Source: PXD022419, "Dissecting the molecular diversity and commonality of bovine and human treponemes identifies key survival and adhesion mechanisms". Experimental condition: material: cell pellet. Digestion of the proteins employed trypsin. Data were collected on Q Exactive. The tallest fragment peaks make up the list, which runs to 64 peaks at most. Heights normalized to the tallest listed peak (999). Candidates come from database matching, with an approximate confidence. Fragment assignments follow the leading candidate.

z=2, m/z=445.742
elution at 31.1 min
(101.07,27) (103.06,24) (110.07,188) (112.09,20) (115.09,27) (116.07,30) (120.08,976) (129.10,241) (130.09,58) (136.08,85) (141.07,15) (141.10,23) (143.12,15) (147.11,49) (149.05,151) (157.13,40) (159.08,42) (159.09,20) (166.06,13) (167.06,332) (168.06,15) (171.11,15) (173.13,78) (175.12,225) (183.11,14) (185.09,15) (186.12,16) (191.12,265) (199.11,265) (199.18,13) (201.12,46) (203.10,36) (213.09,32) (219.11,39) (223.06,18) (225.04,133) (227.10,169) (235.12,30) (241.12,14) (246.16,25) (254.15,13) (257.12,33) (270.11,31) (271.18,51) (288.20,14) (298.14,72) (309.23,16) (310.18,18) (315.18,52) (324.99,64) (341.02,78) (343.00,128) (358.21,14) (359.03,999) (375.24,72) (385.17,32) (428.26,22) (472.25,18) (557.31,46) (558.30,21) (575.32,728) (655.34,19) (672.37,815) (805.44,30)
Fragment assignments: 112.09 imm(R-NH3), 120.08 imm(F), 141.07 int. AS-H2O, 159.08 int. AS, 173.13 int. SI-CO, 175.12 y1+, 183.11 int. SI-H2O, 191.12 a2+, 199.11 int. PE-CO, 201.12 int. SI, 219.11 b2+, 227.10 int. PE, 271.18 y2-NH3+, 288.20 y2+, 298.14 int. APE, 358.21 y3-NH3+, 375.24 y3+, 385.17 int. PEAS, 428.26 y4-H2O+, 557.31 y5-H2O+, 575.32 y5+, 655.34 y6-NH3+, 672.37 y6+
Interpretation: FAPEASIR (high, 99%)
PTMs: none
Elemental formula: C40H63N11O12
Calculated mass: 889.4658 Da
Cleavages seen: 5 of 7
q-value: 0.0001
Stretches of unproven order: F1-A2, E4-A5